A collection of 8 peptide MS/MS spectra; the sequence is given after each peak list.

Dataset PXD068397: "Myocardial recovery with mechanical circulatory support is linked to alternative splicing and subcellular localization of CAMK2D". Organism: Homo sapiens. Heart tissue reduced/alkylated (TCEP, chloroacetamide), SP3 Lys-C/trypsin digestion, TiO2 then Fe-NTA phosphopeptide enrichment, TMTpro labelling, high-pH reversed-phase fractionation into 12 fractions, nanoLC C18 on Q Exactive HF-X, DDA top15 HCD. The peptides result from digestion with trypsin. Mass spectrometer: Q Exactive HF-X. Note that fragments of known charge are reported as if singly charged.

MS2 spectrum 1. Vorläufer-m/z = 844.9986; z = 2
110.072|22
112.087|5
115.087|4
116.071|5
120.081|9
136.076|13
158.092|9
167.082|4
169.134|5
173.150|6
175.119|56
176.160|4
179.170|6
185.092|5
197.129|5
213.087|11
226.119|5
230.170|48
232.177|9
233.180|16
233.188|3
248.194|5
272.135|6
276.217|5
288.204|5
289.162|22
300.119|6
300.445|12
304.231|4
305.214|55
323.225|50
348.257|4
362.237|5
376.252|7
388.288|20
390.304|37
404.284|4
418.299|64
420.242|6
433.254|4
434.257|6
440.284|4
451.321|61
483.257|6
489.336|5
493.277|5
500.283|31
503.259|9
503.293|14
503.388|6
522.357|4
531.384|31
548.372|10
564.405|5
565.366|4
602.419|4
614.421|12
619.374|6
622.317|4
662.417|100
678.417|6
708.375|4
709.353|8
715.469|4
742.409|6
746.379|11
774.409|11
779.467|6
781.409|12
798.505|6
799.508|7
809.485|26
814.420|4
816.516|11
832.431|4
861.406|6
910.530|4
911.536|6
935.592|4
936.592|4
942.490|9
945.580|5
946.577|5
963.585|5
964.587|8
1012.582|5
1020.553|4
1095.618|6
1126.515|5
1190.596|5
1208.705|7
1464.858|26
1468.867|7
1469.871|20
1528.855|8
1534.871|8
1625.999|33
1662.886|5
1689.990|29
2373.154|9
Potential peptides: {"[TMTpro]-ILM[Oxidation]TTFPNK[TMTpro]": "99%"}
Share of listed intensity explained: 35%
Bonds covered: 8 of 8
Specificity: one end was not made by the enzyme
Order not fixed by the main ion series: none
Ions assigned:
- Imm-F, 120.081
- tag ion, 305.214
- a1, 390.304
- b1, 418.299
- y1, 451.321
- a2, 503.388
- b2, 531.384
- y2, 565.366
- b3-CH4SO, 614.421
- y3, 662.417
- b3, 678.417
- b4-CH4SO, 715.469
- b4, 779.467
- y4, 809.485
- b5-CH4SO, 816.516
- y5, 910.530
- b6-CH4SO, 963.585

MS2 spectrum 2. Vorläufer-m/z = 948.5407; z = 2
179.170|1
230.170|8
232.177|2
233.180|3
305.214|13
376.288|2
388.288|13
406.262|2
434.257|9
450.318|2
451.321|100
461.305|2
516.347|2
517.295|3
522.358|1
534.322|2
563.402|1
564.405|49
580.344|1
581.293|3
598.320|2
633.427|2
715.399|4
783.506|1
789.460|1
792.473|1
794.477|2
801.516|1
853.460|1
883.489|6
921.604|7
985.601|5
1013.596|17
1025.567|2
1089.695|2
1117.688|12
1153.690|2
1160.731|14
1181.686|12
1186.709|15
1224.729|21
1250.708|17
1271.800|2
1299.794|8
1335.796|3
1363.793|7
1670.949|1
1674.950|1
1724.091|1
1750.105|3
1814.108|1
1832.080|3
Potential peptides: {"[TMTpro]-EM[Oxidation]K[TMTpro]PAC[Trioxidation]IK[TMTpro]": "90%"}
Share of listed intensity explained: 60%
Bonds covered: 6 of 7
Order not fixed by the main ion series: P4-A5
Ions assigned:
- tag ion, 305.214
- a1, 406.262
- b1, 434.257
- y1, 451.321
- b2-CH4SO, 517.295
- y2, 564.405
- int. M[Oxidation]K[TMTpro], 580.344
- b2, 581.293
- y3, 715.399
- y5, 883.489
- a3, 985.601
- b3, 1013.596
- b5-CH4SO, 1117.688
- a5, 1153.690
- b5, 1181.686

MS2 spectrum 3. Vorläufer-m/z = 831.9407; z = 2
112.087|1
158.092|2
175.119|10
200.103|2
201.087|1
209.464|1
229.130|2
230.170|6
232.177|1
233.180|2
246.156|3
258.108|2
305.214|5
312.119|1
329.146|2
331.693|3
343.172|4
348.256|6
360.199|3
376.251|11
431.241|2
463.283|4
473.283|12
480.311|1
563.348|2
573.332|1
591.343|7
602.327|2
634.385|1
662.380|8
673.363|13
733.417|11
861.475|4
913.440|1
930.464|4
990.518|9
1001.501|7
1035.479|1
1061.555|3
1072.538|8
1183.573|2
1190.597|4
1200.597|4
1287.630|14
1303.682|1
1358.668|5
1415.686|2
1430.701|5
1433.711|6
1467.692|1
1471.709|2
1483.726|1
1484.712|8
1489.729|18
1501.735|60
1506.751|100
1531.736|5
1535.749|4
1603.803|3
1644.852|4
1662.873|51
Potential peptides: {"[TMTpro]-ASQAAQEAEINAR": "99%"}
Share of listed intensity explained: 47%
Bonds covered: 12 of 12
Specificity: one end was not made by the enzyme
Order not fixed by the main ion series: none
Ions assigned:
- Imm-R-NH3, 112.087
- y1-NH3, 158.092
- y1, 175.119
- y2-NH3, 229.130
- y2, 246.156
- tag ion, 305.214
- int. AQE, 329.146
- y3-NH3, 343.172
- a1, 348.256
- y3, 360.199
- b1, 376.251
- b2, 463.283
- y4, 473.283
- a3, 563.348
- b3-H2O, 573.332
- b3, 591.343
- y5, 602.327
- a4, 634.385
- b4, 662.380
- y6, 673.363
- b5, 733.417
- b6, 861.475
- y8-NH3, 913.440
- y8, 930.464
- b7, 990.518
- y9, 1001.501
- b8, 1061.555
- y10, 1072.538
- y11-NH3, 1183.573
- b9, 1190.597
- y11, 1200.597
- y12, 1287.630
- b10, 1303.682
- p, 1662.873

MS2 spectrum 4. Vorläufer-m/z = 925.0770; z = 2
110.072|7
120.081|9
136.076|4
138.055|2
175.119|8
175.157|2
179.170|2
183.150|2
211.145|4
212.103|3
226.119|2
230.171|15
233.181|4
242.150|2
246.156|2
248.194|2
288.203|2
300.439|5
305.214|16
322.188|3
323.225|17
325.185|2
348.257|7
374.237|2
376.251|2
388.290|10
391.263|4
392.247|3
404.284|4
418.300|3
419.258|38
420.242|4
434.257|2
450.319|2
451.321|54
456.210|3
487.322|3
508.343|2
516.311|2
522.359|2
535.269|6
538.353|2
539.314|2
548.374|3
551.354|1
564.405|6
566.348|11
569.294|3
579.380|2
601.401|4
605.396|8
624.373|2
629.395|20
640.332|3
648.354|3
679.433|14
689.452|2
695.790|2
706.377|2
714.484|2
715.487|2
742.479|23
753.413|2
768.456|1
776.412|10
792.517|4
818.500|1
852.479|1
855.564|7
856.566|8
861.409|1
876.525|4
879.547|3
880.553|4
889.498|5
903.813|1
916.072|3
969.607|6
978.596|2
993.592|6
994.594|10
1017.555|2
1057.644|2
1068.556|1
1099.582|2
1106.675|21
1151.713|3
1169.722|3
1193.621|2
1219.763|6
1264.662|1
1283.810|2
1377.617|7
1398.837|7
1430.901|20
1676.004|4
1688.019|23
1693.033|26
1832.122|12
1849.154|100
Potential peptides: {"[TMTpro]-NPLIINSIIDK[TMTpro] with an M+1 precursor": "99%"}
Share of listed intensity explained: 39%
Bonds covered: 10 of 10
Order not fixed by the main ion series: none
Ions assigned:
- tag ion, 305.214
- a1, 391.263
- b1, 419.258
- y1, 451.321
- b2, 516.311
- int. PLIIN, 551.354
- y2, 566.348
- a3, 601.401
- b3, 629.395
- y3, 679.433
- a4, 714.484
- a4+i, 715.487
- b4, 742.479
- y4, 792.517
- b5, 855.564
- b5+i, 856.566
- y5, 879.547
- y5+i, 880.553
- p-NH3^2, 916.072
- b6, 969.607
- y6, 993.592
- y6+i, 994.594
- y7, 1106.675
- b8-H2O, 1151.713
- b8, 1169.722
- y8, 1219.763

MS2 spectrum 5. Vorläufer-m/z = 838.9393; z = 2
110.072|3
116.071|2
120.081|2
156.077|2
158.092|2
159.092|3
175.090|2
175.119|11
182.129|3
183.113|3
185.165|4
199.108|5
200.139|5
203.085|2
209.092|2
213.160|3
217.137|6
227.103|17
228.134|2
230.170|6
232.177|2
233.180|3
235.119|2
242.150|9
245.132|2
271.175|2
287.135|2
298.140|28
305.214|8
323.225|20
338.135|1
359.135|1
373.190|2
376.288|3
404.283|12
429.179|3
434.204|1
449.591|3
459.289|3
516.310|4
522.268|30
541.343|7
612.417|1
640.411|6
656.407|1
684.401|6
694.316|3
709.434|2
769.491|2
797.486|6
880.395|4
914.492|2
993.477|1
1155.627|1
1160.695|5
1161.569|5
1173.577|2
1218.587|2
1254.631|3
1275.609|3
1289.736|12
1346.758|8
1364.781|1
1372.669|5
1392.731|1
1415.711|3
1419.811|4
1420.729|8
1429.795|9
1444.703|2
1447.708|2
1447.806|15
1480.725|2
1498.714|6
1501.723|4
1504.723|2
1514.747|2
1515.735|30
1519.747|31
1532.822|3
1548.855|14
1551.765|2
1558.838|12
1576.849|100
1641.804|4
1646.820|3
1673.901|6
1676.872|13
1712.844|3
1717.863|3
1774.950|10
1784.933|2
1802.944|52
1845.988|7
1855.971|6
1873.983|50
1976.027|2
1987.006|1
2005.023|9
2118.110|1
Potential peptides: {"[TMTpro]-PGGPALWGDAFER": "90%"}
Share of listed intensity explained: 15%
Bonds covered: 8 of 12
Order not fixed by the main ion series: P4-A5, G8-D9, A10-E12
Ions assigned:
- Imm-F, 120.081
- y1-NH3, 158.092
- Imm-W, 159.092
- y1, 175.119
- y2-NH3, 287.135
- tag ion, 305.214
- y3-NH3, 434.204
- b2, 459.289
- b3, 516.310
- y4, 522.268
- a5, 656.407
- b5, 684.401
- y6, 694.316
- a6, 769.491
- b6, 797.486
- y7, 880.395
- y8, 993.477
- y10, 1161.569
- y11, 1218.587
- y12, 1275.609
- p, 1676.872

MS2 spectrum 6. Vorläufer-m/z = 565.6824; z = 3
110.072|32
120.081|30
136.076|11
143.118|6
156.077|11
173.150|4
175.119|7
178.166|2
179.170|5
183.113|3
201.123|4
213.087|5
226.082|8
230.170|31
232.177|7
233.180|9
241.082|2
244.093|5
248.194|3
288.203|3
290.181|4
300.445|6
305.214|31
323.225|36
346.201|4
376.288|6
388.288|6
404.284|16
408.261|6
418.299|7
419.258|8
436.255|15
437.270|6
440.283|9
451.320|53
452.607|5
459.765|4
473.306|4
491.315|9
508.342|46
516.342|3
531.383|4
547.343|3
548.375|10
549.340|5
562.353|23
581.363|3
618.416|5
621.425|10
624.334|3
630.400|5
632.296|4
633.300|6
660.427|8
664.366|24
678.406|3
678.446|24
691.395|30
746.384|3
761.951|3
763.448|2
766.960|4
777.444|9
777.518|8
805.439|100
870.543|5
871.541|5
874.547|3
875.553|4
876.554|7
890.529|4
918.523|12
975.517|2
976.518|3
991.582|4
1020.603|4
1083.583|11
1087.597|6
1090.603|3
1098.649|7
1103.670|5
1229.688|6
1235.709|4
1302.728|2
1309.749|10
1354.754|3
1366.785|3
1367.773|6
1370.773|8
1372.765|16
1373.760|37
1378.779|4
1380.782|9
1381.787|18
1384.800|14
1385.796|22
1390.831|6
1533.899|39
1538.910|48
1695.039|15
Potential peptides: {"[TMTpro]-VSAENIVGIGK[TMTpro]": "99%"}
Share of listed intensity explained: 36%
Bonds covered: 10 of 10
Order not fixed by the main ion series: none
Ions assigned:
- tag ion, 305.214
- a1, 376.288
- b1, 404.284
- y1, 451.320
- b2-H2O, 473.306
- b2, 491.315
- y2, 508.342
- b3, 562.353
- y3, 621.425
- y4, 678.446
- b4, 691.395
- a5, 777.444
- y5, 777.518
- b5, 805.439
- a6, 890.529
- b6, 918.523
- p, 1695.039

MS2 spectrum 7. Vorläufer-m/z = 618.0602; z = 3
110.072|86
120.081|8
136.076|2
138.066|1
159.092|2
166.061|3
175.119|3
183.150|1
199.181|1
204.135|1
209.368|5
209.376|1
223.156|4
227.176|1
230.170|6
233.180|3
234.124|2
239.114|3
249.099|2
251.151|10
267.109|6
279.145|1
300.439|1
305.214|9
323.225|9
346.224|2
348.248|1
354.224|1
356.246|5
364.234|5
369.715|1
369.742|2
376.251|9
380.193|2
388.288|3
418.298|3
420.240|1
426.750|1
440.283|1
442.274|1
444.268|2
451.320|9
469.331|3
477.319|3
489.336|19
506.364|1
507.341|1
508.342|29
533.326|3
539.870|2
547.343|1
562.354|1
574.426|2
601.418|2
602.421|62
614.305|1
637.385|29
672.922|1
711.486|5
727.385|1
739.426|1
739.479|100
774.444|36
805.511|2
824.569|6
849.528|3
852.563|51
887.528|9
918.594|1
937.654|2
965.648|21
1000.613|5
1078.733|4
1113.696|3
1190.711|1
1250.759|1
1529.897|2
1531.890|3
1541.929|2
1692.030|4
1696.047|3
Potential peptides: {"[TMTpro]-ALLHLLLHEGK[TMTpro]": "99%"}
Share of listed intensity explained: 83%
Bonds covered: 10 of 10
Specificity: one end was not made by the enzyme
Order not fixed by the main ion series: none
Ions assigned:
- Imm-H, 110.072
- int. LL-CO, 199.181
- int. LH-CO, 223.156
- int. LL, 227.176
- int. HE-CO, 239.114
- int. HE-H2O, 249.099
- int. LH, 251.151
- int. HE, 267.109
- tag ion, 305.214
- int. LLH, 364.234
- b1, 376.251
- int. LHE, 380.193
- y5^2, 444.268
- y1, 451.320
- int. LLHL, 477.319
- b2, 489.336
- y2, 508.342
- b7^2, 539.870
- a3, 574.426
- b3, 602.421
- y3, 637.385
- b9^2, 672.922
- a4, 711.486
- b4, 739.479
- y4, 774.444
- a5, 824.569
- b5, 852.563
- y5, 887.528
- a6, 937.654
- b6, 965.648
- y6, 1000.613
- b7, 1078.733
- y7, 1113.696
- y8, 1250.759

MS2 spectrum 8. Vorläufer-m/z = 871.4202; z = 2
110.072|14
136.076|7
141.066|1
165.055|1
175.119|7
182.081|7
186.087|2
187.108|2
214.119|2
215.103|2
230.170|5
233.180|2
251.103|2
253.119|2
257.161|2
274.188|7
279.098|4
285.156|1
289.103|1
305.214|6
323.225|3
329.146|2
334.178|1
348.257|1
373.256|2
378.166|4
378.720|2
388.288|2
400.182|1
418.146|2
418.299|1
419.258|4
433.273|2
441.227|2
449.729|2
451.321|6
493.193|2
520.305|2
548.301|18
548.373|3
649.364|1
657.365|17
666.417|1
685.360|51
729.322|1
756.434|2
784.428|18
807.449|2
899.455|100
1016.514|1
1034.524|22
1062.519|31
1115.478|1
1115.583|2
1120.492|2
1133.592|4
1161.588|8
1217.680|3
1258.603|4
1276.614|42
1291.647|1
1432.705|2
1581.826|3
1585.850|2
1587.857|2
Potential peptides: {"[TMTpro]-NEHVDYVDVGGAY": "99%"}
Share of listed intensity explained: 83%
Bonds covered: 11 of 12
Specificity: one end was not made by the enzyme
Order not fixed by the main ion series: V9-G10
Ions assigned:
- Imm-H, 110.072
- Imm-Y, 136.076
- y1, 182.081
- int. GGA, 186.087
- int. VD-CO, 187.108
- int. VGG, 214.119
- int. VD, 215.103
- int. DY-CO, 251.103
- y2, 253.119
- int. DY, 279.098
- int. VGGA, 285.156
- tag ion, 305.214
- int. DVGG, 329.146
- int. VDY, 378.166
- b1, 419.258
- int. DYVD, 493.193
- a2, 520.305
- b2, 548.301
- a3, 657.365
- b3, 685.360
- a4, 756.434
- b4, 784.428
- b5, 899.455
- a6, 1034.524
- b6, 1062.519
- a7, 1133.592
- b7, 1161.588
- b8-H2O, 1258.603
- b8, 1276.614
- b10, 1432.705